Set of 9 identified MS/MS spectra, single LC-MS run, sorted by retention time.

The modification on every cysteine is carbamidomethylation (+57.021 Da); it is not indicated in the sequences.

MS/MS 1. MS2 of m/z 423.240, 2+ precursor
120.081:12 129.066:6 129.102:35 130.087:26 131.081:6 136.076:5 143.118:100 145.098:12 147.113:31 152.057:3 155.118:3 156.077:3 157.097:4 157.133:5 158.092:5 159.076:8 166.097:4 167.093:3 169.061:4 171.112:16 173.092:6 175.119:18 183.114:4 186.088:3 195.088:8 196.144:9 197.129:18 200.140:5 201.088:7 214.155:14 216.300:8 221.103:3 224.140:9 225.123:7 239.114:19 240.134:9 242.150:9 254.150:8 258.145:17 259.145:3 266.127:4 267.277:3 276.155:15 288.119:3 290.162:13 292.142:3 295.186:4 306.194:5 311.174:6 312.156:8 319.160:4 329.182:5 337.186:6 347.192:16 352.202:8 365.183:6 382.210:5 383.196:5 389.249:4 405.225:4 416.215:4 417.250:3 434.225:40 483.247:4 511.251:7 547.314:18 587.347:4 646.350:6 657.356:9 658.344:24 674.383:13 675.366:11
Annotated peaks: {"y1 +K": 147.11, "y2 +E": 276.16, "y3 +A": 347.19, "y4 +S": 434.23, "y5 +L": 547.31, "y6 +Q": 675.37, "b2 +AV": 171.11, "y1-H2O": 129.10, "y1-NH3": 130.09, "y2-H2O": 258.15, "y3-H2O": 329.18, "y4-H2O": 416.22, "y6-H2O": 657.36, "y6-NH3": 658.34, "a2": 143.12, "internal SA-CO": 131.08, "internal SA": 159.08, "internal AE-CO": 173.09, "internal AE": 201.09, "internal QL-CO": 214.16, "internal QL": 242.15, "internal SAE": 288.12}
Suggested sequence: AVQLSAEK
Confidence in the match: confident
Chemical formula: C36H64N10O13 | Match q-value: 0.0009 | Taxon: Proteus mirabilis

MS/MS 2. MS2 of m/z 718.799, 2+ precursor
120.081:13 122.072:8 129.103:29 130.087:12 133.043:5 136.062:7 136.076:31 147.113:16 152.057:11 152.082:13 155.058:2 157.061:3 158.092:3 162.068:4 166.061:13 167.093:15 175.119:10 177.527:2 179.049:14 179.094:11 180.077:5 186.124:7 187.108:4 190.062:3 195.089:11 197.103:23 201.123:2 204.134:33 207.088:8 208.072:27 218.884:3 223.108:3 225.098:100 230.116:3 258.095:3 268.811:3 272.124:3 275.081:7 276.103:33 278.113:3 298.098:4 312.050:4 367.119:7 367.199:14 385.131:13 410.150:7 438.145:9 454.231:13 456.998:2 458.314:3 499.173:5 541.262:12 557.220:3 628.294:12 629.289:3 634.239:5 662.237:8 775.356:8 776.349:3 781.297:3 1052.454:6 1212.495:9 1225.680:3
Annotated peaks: {"y1 +K": 147.11, "y2 +G": 204.13, "y3 +Y": 367.20, "y4 +S": 454.23, "y5 +S": 541.26, "y6 +S": 628.29, "y7 +F": 775.36, "y11": 1212.50, "b2 +SH": 225.10, "b3 +C": 385.13, "b5 +GG": 499.17, "b6 +Y": 662.24, "y1-H2O": 129.10, "y1-NH3": 130.09, "y2-H2O": 186.12, "y2-NH3": 187.11, "b2-H2O": 207.09, "b3-H2O": 367.12, "a2": 197.10, "a6": 634.24, "internal CGG": 275.08, "internal GGY": 278.11, "internal HC": 298.10, "internal CGGY": 438.15, "imm F": 120.08, "imm C(cam)": 133.04, "imm Y": 136.08}
Suggested sequence: SHCGGYFSSSYGK
Confidence in the match: confident
Chemical formula: C62H85N17O21S | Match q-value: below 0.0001 | Taxon: Proteus mirabilis

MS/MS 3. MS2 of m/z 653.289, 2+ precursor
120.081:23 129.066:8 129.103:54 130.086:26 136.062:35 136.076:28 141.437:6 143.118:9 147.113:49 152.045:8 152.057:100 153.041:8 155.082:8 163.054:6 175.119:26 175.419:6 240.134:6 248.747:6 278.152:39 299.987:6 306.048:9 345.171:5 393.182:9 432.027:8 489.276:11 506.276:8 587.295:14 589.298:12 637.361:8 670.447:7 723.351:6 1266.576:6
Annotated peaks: {"y1 +K": 147.11, "y2 +M": 278.15, "y3 +D": 393.18, "b2 +GA": 129.07, "y1-H2O": 129.10, "y1-NH3": 130.09}
Suggested sequence: GAM[Oxidation]TNHWVDMK
Confidence in the match: fairly confident
Chemical formula: C55H84N16O17S2 | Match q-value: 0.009 | Taxon: Proteus mirabilis

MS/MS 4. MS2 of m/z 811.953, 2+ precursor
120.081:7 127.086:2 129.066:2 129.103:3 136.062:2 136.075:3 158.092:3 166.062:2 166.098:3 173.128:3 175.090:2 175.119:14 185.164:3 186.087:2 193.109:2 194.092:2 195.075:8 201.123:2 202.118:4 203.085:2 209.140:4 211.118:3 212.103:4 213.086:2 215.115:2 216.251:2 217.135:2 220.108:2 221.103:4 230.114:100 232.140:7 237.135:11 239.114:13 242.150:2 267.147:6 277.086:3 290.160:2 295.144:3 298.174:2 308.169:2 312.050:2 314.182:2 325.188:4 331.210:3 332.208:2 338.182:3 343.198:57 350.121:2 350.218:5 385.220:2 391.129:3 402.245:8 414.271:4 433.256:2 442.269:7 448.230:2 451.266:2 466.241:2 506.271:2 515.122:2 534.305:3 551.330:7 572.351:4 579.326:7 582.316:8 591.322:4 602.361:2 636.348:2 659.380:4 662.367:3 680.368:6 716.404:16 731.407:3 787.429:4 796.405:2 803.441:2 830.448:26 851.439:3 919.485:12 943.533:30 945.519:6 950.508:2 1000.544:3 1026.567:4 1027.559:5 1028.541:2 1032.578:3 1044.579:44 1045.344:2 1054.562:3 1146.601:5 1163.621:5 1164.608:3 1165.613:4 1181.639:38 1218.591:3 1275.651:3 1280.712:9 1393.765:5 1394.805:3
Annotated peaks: {"y1 +R": 175.12, "y2 +G": 232.14, "y3 +V": 331.21, "y4 +A": 402.25, "y6 +GL": 572.35, "y7 +S": 659.38, "y8 +G": 716.40, "y9 +N": 830.45, "y10 +L": 943.53, "y11 +T": 1044.58, "y12 +H": 1181.64, "y12^2": 591.32, "y13 +V": 1280.71, "b2 +TQ": 230.11, "b3 +L": 343.20, "b4 +V": 442.27, "b5 +H": 579.33, "b6 +T": 680.37, "y1-NH3": 158.09, "y2-NH3": 215.12, "y3-NH3": 314.18, "y4-NH3": 385.22, "y11-H2O": 1026.57, "y11-NH3": 1027.56, "y12-H2O": 1163.62, "y12-NH3": 1164.61, "y12-H2O^2": 582.32, "b2-H2O": 212.10, "b2-NH3": 213.09, "b3-H2O": 325.19, "b6-H2O": 662.37, "a2": 202.12, "a4": 414.27, "a5": 551.33, "precursor-NH3^2": 803.44, "internal VH-CO": 209.14, "internal HT-CO": 211.12, "internal HT-H2O": 221.10, "internal VH": 237.14, "internal HT": 239.11, "internal QL": 242.15, "internal VHT": 338.18, "internal LVH": 350.22, "internal LVHT": 451.27, "internal HTLN": 466.24, "y12-NH3 13C": 1165.61}
Suggested sequence: TQLVHTLNGSGLAVGR
Confidence in the match: confident
Chemical formula: C69H119N23O22 | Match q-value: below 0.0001 | Taxon: Proteus mirabilis

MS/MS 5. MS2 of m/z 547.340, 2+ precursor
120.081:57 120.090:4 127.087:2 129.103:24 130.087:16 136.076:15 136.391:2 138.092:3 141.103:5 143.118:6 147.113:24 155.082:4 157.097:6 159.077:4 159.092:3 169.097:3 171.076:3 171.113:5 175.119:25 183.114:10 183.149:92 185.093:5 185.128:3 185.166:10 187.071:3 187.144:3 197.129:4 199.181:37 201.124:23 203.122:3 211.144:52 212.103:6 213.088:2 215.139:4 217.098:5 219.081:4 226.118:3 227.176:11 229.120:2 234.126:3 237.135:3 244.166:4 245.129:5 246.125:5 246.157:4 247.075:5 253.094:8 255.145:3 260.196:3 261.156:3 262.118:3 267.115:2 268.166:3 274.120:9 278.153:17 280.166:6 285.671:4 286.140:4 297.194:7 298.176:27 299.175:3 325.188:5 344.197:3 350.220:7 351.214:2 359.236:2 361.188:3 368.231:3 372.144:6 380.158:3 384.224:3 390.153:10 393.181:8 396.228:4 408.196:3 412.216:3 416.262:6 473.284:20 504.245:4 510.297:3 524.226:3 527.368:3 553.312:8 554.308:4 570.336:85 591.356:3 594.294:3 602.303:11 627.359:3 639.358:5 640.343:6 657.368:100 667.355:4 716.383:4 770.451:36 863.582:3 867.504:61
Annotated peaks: {"y1 +R": 175.12, "y2 +A": 246.16, "y4 +GI": 416.26, "y5 +G": 473.28, "y6 +P": 570.34, "y6^2": 285.67, "y7 +S": 657.37, "y8 +L": 770.45, "y9 +P": 867.50, "b2 +IL": 227.18, "y6-NH3": 553.31, "y7-H2O": 639.36, "y7-NH3": 640.34, "a2": 199.18, "internal PGG": 212.10, "internal PLS-H2O": 280.17, "internal PLS": 298.18, "internal PGGI": 325.19}
Suggested sequence: ILPLSPGGIAR
Confidence in the match: confident
Chemical formula: C50H88N14O13 | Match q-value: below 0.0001 | Taxon: Proteus mirabilis

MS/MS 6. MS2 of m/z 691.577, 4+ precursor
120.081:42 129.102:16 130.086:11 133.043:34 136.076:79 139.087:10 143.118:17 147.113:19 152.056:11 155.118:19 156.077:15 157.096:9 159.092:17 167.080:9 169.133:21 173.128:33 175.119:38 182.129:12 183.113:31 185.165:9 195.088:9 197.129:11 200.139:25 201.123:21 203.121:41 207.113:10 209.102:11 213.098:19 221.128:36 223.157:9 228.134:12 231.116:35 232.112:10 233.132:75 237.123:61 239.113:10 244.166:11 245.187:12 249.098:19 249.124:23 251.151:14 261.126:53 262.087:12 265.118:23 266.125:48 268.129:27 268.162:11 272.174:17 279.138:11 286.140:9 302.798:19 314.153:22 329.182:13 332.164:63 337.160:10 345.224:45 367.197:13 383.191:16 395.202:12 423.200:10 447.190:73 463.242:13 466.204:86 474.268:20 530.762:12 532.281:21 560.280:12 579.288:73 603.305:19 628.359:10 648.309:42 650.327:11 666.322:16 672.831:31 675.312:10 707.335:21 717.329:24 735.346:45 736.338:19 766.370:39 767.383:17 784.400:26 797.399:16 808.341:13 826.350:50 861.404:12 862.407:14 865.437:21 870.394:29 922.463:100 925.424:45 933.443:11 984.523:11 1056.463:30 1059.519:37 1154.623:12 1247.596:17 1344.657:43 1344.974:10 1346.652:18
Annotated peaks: {"y1 +R": 175.12, "y3 +GI": 345.22, "y4 +E": 474.27, "y5 +E": 603.31, "y6 +Y": 766.37, "y7 +V": 865.44, "y8 +G": 922.46, "y9 +H": 1059.52, "y11 +ST": 1247.60, "y12 +P": 1344.66, "y12^2": 672.83, "b2 +HQ": 266.13, "b3 +A": 337.16, "b4 +E": 466.20, "b5 +L": 579.29, "b6 +S": 666.32, "b7 +C": 826.35, "b8 +V": 925.42, "b9 +M": 1056.46, "b2-NH3": 249.10, "b6-H2O": 648.31, "b7-H2O": 808.34, "internal PST-H2O": 268.13, "internal PST": 286.14, "internal MVT-H2O": 314.15, "internal MVT": 332.16, "internal THGV": 395.20, "internal PSTH": 423.20, "imm C(cam)": 133.04, "imm Y": 136.08}
Suggested sequence: HQAELSCVMVTYPSTHGVYEEGIR
Confidence in the match: confident
Chemical formula: C119H183N33O39S2 | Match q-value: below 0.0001 | Taxon: Proteus mirabilis

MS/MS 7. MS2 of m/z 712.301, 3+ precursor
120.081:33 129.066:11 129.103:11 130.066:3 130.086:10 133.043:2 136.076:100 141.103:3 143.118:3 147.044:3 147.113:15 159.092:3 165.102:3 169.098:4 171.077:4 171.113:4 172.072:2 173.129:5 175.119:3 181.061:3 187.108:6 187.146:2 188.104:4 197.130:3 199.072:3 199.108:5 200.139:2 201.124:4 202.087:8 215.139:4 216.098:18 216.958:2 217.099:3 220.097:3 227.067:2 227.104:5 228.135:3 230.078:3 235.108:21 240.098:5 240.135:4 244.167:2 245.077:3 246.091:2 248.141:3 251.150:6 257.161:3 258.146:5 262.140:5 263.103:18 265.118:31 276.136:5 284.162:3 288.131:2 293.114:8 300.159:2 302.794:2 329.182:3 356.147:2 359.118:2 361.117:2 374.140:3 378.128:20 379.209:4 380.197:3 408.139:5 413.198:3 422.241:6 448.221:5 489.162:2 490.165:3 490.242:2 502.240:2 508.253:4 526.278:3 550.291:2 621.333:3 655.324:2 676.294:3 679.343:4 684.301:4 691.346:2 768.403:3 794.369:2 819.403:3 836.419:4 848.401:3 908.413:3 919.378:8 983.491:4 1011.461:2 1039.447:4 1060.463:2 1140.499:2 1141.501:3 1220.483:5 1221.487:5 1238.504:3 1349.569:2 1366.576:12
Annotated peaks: {"y1 +K": 147.11, "y2 +D": 262.14, "y3 +W": 448.22, "y6 +RED": 848.40, "y7 +Y": 1011.46, "y8 +E": 1140.50, "y10 +PE": 1366.58, "b2 +YE": 293.11, "b3 +D": 408.14, "y1-H2O": 129.10, "y1-NH3": 130.09, "y3-NH3^2": 216.10, "y10-NH3": 1349.57, "a2": 265.12, "internal VP": 197.13, "internal PE-CO": 199.11, "internal ED-H2O": 227.07, "internal PE": 227.10, "internal DF-CO": 235.11, "internal ED": 245.08, "internal DF": 263.10, "internal PEE": 356.15, "internal DFD": 378.13, "imm F": 120.08, "imm Y": 136.08, "imm W": 159.09}
Suggested sequence: YEDFDVPEEYREDWDK
Confidence in the match: confident
Chemical formula: C96H127N21O35 | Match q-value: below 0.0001 | Taxon: Proteus mirabilis
Probably co-isolated: TNIELHQFIMNDEQFQK [z=3] - b3 329.18, y3 422.24, y5 679.34, y6 794.37, y7 908.41, b8 983.49, y8 1039.45

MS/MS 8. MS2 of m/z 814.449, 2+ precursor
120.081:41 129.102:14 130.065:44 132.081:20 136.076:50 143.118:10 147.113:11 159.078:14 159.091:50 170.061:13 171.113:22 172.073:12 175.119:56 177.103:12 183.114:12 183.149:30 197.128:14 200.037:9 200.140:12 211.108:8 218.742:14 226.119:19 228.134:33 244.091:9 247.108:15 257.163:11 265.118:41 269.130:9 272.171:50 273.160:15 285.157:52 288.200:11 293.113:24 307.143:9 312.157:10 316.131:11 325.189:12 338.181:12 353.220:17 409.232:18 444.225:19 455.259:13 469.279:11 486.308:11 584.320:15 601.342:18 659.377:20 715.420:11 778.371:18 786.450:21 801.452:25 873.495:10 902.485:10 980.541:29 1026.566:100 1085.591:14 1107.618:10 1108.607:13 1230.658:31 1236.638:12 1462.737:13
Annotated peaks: {"y1 +R": 175.12, "y2 +I": 288.20, "y5 +NAQ": 601.34, "y7 +SI": 801.45, "y9 +PQ": 1026.57, "y11 +GF": 1230.66, "b2 +LN": 228.13, "b3 +G": 285.16, "b5 +IG": 455.26, "b2-NH3": 211.11, "b6-H2O": 584.32, "a2": 200.14, "a3": 257.16, "imm F": 120.08}
Suggested sequence: LNGIGFPQSINAQIR
Confidence in the match: confident
Chemical formula: C72H118N22O21 | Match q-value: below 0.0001 | Taxon: Proteus mirabilis

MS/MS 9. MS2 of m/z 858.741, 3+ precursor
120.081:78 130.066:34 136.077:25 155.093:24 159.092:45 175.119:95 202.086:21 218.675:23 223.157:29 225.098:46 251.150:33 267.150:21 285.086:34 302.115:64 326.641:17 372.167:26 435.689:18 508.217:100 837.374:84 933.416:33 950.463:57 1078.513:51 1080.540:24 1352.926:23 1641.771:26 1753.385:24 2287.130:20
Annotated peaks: {"y1 +R": 175.12, "y4 +MSD": 508.22, "y7 +TID": 837.37, "y8 +L": 950.46, "y9 +Q": 1078.51, "y14": 1641.77, "b2 +WD": 302.12, "b7": 933.42, "internal HL-CO": 223.16, "internal SH": 225.10, "internal HL": 251.15, "internal FSH": 372.17, "imm F": 120.08, "imm W": 159.09}
Suggested sequence: WDFFSHLPESLHQLTIDMSDR
Confidence in the match: fairly confident
Chemical formula: C116H168N30O35S | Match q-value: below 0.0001 | Taxon: Proteus mirabilis

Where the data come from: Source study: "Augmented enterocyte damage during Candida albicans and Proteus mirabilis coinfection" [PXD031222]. The study covers Candida albicans and Proteus mirabilis HI4320. Experimental condition: strain: HI4320; medium: KBM cell culture medium; treatment: none (unconditioned medium); time: 5 h. Proteolysis: trypsin. The mass spectrometer used for acquisition was Q Exactive HF.